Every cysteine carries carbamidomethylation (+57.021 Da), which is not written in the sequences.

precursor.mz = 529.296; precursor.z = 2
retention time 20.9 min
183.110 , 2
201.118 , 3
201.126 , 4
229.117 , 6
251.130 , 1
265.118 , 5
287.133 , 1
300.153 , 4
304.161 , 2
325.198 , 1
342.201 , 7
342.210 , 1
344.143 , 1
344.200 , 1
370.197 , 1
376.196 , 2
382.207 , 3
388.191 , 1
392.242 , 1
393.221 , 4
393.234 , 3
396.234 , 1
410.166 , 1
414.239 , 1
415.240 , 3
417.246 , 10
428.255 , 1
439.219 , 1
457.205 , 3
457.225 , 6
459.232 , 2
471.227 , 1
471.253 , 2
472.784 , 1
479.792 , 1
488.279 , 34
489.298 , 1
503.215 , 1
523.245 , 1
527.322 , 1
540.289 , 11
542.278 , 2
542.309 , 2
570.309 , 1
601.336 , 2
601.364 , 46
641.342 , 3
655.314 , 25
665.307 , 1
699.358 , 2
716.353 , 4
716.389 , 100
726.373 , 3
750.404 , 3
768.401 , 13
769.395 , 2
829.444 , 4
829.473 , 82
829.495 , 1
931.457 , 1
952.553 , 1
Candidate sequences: {"DIIDLALER": "99%"}
Molecular formula: C46H80N12O16 | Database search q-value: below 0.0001 | Protein match: NUDIX hydrolase (Amuc_0278, B2UMR4) | Protein positions: 148-156 | Precursor neutral mass: 1056.577 Da | Residues the ladder does not order: D1-I2, E8-R9
Peak assignments: 229.12: b2, 287.13: y2-NH3, 300.15: int(DLA), 304.16: y2, 342.20: b3, 415.24: y7^2, 417.25: y3, 439.22: b4-H2O, 457.23: b4, 471.25: y4-NH3, 488.28: y4, 570.31: b5, 601.36: y5, 641.34: b6, 699.36: y6-NH3, 716.39: y6, 829.47: y7

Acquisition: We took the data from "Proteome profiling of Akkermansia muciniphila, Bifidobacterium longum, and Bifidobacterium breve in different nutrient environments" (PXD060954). The biological source of the sample is Akkermansia muciniphila ATCC BAA-835. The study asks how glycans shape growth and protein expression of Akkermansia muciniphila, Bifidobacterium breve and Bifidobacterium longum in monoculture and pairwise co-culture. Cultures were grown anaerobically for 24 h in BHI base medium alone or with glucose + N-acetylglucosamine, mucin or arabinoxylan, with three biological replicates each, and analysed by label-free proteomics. Cell pellets lysed in 8 M urea, reduced, FASP alkylation and trypsin digestion, C18 ZipTip desalting; nanoElute C18 (25 cm Aurora) separation on a timsTOF Pro in positive DDA-PASEF mode; spectral counting (NSAF) quantification. Experimental condition: strain: ATCC BAA-835; treatment: monoculture; medium: BHI base medium; material: cell pellet; time: 24 h. Protease for the digest: trypsin. Mass spectrometer used: timsTOF Pro.